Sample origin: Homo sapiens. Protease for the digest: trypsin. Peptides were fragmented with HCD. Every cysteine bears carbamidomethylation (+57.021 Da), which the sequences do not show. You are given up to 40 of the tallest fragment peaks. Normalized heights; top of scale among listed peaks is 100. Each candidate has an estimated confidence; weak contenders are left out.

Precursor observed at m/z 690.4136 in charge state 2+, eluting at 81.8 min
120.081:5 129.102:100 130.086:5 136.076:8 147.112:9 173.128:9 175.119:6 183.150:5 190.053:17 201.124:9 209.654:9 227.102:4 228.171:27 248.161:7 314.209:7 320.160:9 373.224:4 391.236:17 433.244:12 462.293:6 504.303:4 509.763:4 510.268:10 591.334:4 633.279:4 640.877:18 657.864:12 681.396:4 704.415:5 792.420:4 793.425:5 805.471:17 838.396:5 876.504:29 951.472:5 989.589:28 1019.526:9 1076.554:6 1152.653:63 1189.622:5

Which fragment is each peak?
147.112 y1 +K, 248.161 y2 +T, 462.293 y4 +TL, 591.334 y5 +E, 704.415 y6 +L, 805.471 y7 +T, 876.504 y8 +A, 989.589 y9 +L, 1152.653 y10 +Y, 640.877 y11^2 +K, 228.171 b2 +VK, 391.236 b3 +Y, 129.102 y1-H2O, 130.086 y1-NH3, 373.224 b3-H2O, 136.076 imm(Y)

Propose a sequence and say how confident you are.
VKYLATLETLTK - secure

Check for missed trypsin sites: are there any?
1, C-terminal to K2.

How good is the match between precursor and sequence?
m/z calculated: 690.4109. Resulting error: +4.0 ppm.

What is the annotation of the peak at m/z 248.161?
m/z 248.161 = y2; the last 2 residues (TK), charge 1+.

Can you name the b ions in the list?
b2 and b3.